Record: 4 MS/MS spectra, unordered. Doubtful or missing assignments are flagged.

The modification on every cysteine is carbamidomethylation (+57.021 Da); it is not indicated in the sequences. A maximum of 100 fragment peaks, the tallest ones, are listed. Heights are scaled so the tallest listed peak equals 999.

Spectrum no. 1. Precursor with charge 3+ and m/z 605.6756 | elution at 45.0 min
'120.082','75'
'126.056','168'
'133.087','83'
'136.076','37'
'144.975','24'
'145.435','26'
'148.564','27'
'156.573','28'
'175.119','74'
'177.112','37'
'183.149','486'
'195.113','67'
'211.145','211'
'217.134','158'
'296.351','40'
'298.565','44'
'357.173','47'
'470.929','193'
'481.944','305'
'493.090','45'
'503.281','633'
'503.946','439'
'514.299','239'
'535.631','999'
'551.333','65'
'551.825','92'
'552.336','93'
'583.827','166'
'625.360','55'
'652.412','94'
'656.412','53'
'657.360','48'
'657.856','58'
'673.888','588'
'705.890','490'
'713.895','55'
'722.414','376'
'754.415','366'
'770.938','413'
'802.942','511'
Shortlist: {"PLPPPFGPGM(+15.99)RPPLGLR": "high"}
Cleavages seen: 7 of 16; Species: Homo sapiens
Peak labels: imm(F) (120.082), y1 (175.119), a2 (183.149), b2 (211.145), y14(3+) (503.281), y15(3+) (535.631), y11-CH4SO(2+) (551.825), y11(2+) (583.827), y12-CH4SO(2+) (625.360), y6 (652.412), y12(2+) (657.360), y12(2+) M+1 (657.856), y13-CH4SO(2+) (673.888), y13(2+) (705.890), y14-CH4SO(2+) (722.414), y14(2+) (754.415), y15-CH4SO(2+) (770.938), y15(2+) (802.942)

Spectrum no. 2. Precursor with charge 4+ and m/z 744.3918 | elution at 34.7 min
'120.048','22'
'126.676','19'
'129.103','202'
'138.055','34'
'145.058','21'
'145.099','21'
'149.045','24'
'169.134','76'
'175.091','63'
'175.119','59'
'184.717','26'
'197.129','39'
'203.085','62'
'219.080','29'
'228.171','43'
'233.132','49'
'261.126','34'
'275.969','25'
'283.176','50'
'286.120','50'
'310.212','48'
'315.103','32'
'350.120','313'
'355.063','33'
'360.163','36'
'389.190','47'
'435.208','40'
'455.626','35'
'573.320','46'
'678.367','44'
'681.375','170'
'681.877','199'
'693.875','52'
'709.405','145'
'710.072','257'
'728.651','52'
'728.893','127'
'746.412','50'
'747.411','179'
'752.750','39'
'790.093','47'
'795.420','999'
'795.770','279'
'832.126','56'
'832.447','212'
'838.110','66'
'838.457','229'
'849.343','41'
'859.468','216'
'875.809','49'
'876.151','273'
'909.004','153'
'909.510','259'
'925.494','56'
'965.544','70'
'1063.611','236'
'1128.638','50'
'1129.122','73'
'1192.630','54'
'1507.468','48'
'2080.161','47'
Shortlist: {"MAM(+15.99)LQEEPVIVKPMPGKPNTQNPPRR": "low", "M(+15.99)AMLQEEPVIVKPMPGKPNTQNPPRR": "low"}
Localization is not certain.
Species: Homo sapiens
Peak labels, assuming the first: PV-CO internal (169.134), a2 (175.091), y1 (175.119), PV internal (197.129), b2 (203.085), AM(+15.99) internal (219.080), VK internal (228.171), M(+15.99)L-CO internal (233.132), M(+15.99)L internal (261.126), PGK internal (283.176), b3-CH4SO (286.120), PVI internal (310.212), b3 (350.120), y15(3+) (573.320), y12(2+) (681.375), y12(2+) M+1 (681.877), y24(4+) (693.875), y19(3+) (709.405), y14(2+) (795.420), b7 (849.343), y15(2+) (859.468), y23(3+) (875.809), y16(2+) (909.004), y16(2+) M+1 (909.510), y17(2+) (965.544), y19(2+) (1063.611)

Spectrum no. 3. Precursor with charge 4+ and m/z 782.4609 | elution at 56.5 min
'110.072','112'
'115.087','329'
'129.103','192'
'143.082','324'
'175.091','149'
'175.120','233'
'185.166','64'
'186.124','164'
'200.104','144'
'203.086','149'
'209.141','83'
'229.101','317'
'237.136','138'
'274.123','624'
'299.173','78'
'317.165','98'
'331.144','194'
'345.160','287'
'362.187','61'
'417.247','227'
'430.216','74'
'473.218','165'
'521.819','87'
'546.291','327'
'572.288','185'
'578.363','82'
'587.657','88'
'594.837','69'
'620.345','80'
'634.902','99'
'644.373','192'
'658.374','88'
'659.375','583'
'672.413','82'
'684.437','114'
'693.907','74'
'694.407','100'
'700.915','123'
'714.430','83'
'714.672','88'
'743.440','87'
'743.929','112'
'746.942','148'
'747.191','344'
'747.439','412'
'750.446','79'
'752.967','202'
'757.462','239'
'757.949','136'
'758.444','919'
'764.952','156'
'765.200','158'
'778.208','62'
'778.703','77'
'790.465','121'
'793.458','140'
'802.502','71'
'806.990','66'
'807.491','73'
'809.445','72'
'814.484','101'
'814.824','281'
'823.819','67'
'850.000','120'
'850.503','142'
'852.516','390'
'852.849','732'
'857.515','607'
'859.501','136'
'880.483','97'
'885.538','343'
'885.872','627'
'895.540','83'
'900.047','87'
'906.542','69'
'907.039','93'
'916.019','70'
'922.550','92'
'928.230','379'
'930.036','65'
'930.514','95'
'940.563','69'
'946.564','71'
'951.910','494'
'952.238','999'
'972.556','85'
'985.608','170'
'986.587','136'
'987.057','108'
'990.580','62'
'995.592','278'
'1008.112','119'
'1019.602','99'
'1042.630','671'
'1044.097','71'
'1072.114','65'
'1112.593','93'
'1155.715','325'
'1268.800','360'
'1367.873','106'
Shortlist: {"AAMAQVIGDRVPKWVHVLIGKVVLELER": "very high"}
Cleavages seen: 21 of 27; Species: Homo sapiens
Peak labels: imm(H) (110.072), a2 (115.087), b2 (143.082), AM-CO internal (175.091), y1 (175.120), GK internal (186.124), AQ internal (200.104), AM internal (203.086), VH-CO internal (209.141), VH internal (237.136), b3 (274.123), AQV internal (299.173), a4 (317.165), MAQ internal (331.144), b4 (345.160), y3 (417.247), MAQV internal (430.216), b5 (473.218), y9(2+) (521.819), y4 (546.291), b6 (572.288), y10(2+) (578.363), b17(3+) (620.345), y11(2+) (634.902), y5 (659.375), y17(3+) (672.413), y12(2+) (684.437), y26(4+) (746.942), y26(4+) M+1 (747.191), y26(4+) M+2 (747.439), y13(2+) (752.967), y6 (758.444), precursor-NH3(4+) (778.208), b22(3+) (790.465), y14(2+) (802.502), y21(3+) (814.824), y22(3+) (852.516), y22(3+) M+1 (852.849), y7 (857.515), b16(2+) (880.483), y23(3+) (885.538), y23(3+) M+1 (885.872), y15(2+) (895.540), y24(3+) (928.230), y25(3+) (951.910), y25(3+) M+1 (952.238), y8 (985.608), y26(3+) (995.592), y17(2+) (1008.112), y9 (1042.630), b11 (1112.593), y10 (1155.715), y11 (1268.800), y12 (1367.873)

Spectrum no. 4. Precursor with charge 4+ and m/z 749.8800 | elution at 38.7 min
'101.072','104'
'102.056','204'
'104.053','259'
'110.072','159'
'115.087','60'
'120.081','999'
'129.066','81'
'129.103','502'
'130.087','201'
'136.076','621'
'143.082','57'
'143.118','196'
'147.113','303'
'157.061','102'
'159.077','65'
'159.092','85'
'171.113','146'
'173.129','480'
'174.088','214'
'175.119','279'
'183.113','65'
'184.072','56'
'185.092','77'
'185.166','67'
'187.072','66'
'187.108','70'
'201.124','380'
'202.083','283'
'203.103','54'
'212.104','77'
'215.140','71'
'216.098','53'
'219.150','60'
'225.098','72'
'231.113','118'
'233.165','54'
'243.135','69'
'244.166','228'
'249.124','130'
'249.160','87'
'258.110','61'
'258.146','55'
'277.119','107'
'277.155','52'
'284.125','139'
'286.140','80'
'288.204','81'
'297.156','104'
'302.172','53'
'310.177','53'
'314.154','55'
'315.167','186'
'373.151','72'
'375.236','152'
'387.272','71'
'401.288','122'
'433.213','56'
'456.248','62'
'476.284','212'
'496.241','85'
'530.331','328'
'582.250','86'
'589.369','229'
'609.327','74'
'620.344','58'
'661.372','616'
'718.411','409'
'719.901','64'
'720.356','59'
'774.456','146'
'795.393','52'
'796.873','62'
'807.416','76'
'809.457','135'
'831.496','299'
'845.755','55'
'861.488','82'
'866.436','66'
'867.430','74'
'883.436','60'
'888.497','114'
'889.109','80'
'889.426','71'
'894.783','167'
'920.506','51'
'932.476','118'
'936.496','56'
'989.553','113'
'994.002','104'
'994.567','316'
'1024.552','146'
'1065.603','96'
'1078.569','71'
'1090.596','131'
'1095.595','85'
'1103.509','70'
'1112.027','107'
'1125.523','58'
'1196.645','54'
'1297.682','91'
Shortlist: {"NSLFEYQKN(+0.98)NKDSHSLTTNIMEILR": "moderate", "NSLFEYQKNNKDSHSLTTNIMEILR with an M+1 precursor": "very low", "NSLFEYQKNN(+0.98)KDSHSLTTNIMEILR": "very low"}
Species: Homo sapiens
Peak labels, assuming the first: imm(Q) (101.072), imm(E) (102.056), imm(M) (104.053), imm(H) (110.072), imm(F) (120.081), imm(Y) (136.076), a2 (174.088), y1 (175.119), b2-H2O (184.072), b2 (202.083), y2 (288.204), b3-H2O (297.156), SLT internal (302.172), b3 (315.167), y3 (401.288), y4 (530.331), y5 (661.372), y6 (774.456), y21(3+) (845.755), y7 (888.497), y22(3+) (894.783), y23(3+) (932.476), y16(2+) (936.496), y8 (989.553), y17(2+) (994.002), y9 (1090.596), b19-NH3(2+) (1103.509), b19(2+) (1112.027), b9 (1125.523)

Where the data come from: The sample under study is from Homo sapiens. The peptides result from digestion with trypsin. The spectra were recorded with HCD fragmentation.